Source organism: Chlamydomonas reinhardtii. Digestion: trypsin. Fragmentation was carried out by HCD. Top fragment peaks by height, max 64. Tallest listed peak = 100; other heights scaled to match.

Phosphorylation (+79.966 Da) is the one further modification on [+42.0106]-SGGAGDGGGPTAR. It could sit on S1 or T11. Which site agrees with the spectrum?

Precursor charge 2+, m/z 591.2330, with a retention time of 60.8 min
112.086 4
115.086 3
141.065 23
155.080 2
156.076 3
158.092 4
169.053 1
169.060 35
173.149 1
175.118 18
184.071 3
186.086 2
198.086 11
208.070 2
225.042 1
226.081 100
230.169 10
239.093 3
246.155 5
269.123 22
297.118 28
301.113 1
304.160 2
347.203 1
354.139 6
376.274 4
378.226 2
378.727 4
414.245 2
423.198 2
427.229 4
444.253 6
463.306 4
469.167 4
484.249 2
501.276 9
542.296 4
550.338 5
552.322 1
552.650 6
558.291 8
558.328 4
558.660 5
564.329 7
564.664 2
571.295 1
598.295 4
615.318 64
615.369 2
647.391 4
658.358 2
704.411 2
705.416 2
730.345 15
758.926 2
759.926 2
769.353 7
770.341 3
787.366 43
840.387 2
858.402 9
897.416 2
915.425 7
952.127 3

The modified site is S1, giving [+42.0106]-S[+79.9663]GGAGDGGGPTAR. Placement on S1 fits y7 at 615.318, y8 at 730.345 and y9 at 787.366; placement on T11 does not.

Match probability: 0.99
Assignments: y1 = 175.12 | y2 = 246.16 | y3 = 347.20 | y4 = 444.25 | y5 = 501.28 | y7 = 615.32 | y8 = 730.35 | y9 = 787.37 | y10 = 858.40 | y11 = 915.43 | y1-NH3 = 158.09 | y4-NH3 = 427.23 | y5-NH3 = 484.25 | y7-NH3 = 598.30 | y9-H2O = 769.35 | y9-NH3 = 770.34 | y10-H2O = 840.39 | y11-H2O = 897.42 | b2-H3PO4 = 169.06 | b3-H3PO4 = 226.08 | b4-H3PO4 = 297.12 | b5-H3PO4 = 354.14 | b6-H3PO4 = 469.17 | GP internal = 155.08 | GGA internal = 186.09 | GGGP internal = 269.12 | GAGD internal = 301.11 | immonium R-NH3 = 112.09